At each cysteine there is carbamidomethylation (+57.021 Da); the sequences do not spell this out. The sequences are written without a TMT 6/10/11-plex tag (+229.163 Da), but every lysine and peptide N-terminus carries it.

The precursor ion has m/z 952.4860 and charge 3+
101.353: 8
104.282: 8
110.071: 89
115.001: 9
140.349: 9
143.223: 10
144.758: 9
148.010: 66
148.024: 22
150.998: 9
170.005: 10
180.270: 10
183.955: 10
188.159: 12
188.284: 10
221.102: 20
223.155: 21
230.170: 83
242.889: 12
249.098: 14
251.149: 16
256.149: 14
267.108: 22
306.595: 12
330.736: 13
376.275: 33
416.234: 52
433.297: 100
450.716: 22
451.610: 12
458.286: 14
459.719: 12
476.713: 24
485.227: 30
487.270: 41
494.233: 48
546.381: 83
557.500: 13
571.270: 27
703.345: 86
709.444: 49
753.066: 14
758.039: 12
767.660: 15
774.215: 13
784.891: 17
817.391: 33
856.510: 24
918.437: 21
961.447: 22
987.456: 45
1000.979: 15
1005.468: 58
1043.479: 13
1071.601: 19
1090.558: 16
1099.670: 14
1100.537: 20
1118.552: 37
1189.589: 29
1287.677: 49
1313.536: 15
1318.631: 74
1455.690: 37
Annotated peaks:
mz,ion
110.07,immonium H
223.16,internal HL-CO
230.17,tag ion
249.10,internal EH-H2O
251.15,internal HL
267.11,internal EH
376.28,y1
416.23,b2
433.30,y2
487.27,b3
546.38,y3
703.35,b5
709.44,y4
784.89,b13^2
817.39,b6
856.51,y5
918.44,b7
987.46,b8-H2O
1005.47,b8
1071.60,y7
1090.56,a9
1100.54,b9-H2O
1118.55,b9
1189.59,b10
1287.68,y9
1318.63,b11
1455.69,b12
Suggested sequence: ADATDNTSLAEHLSETNFYLGK
Estimated confidence: high, 99%
Alternative assignments: none close
Chemical formula: C119[13C]8H197N29[15N]2O43
Calculated monoisotopic mass: 2854.4391 Da
Mass error: -1.0 ppm
Cleavages seen: 17 of 21
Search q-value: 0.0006
Precursor neutral mass: 2854.436 Da

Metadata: Enzyme: trypsin. The instrument used was Orbitrap Fusion Lumos.